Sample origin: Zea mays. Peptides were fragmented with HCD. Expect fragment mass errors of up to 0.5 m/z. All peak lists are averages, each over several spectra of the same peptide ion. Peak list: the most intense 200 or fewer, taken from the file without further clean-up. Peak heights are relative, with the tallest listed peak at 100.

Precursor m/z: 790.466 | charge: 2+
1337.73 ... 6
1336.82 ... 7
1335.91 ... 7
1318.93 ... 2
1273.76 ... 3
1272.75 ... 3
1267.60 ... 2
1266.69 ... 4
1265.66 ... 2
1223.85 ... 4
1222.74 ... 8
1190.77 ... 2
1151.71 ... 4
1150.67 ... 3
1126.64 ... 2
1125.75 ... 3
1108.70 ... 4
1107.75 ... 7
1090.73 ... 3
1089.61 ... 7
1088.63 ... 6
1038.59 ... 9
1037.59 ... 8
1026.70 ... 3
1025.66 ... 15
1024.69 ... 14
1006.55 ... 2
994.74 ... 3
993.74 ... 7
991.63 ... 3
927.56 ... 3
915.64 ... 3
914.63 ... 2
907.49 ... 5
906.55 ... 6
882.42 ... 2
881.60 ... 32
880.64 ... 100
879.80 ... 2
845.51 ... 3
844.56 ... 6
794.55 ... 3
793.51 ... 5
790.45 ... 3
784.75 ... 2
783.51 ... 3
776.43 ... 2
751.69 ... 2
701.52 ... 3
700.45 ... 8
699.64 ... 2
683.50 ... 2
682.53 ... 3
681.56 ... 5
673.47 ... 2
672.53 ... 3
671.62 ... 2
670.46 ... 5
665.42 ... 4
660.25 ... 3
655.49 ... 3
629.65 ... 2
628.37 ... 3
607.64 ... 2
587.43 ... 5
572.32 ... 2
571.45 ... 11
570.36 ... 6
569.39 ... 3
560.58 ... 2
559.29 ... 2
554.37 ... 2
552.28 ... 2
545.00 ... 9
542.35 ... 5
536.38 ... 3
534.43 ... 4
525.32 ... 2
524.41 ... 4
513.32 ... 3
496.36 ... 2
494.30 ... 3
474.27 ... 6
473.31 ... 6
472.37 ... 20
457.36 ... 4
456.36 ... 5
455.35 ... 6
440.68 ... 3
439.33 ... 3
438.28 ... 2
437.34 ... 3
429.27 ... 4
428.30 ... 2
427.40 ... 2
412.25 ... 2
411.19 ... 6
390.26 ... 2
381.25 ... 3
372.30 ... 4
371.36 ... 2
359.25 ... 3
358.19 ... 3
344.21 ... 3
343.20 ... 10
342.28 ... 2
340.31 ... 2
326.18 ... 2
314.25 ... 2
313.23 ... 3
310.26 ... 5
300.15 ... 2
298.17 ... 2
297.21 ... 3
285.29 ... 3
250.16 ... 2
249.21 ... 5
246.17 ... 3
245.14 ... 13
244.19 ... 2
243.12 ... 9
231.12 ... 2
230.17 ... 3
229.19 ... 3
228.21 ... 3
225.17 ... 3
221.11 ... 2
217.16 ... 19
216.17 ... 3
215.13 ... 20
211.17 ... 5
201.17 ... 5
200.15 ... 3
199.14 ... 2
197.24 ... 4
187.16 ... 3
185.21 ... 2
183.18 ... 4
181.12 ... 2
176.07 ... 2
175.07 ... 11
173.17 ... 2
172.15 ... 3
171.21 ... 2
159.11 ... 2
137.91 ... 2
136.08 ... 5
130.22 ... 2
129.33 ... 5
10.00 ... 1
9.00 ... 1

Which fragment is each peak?
y1 +R 175.07
y4 +PVT 472.37
y5 +V 571.45
y6 +V 670.46
y7 +L 783.51
y8 +P 880.64
y9 +L 993.74
y10 +N 1107.75
y11 +D 1222.74
y12 +L 1335.91
b2 +MI 245.14
b5 +LDN 587.43
b6 +L 700.45
b3-H2O 340.31
b5-H2O 569.39
b5-NH3 570.36
b9-H2O 991.63
a2 217.16
a6 672.53
y5 M+1 572.32
y6 M+1 671.62
b6 M+1 701.52
y8 M+1 881.60
y9 M+1 994.74
y11 M+1 1223.85
y12 M+1 1336.82

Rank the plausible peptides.
MILDNLPLVVPVTR
Est. probability: 99%
Next best: none close

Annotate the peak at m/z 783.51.
It is y7 at m/z 783.51: the last 7 residues (LVVPVTR), charge 1+.

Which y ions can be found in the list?
y1, y4, y5, y6, y7, y8, y9, y10, y11 and y12.

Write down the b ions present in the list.
b2, b5 and b6.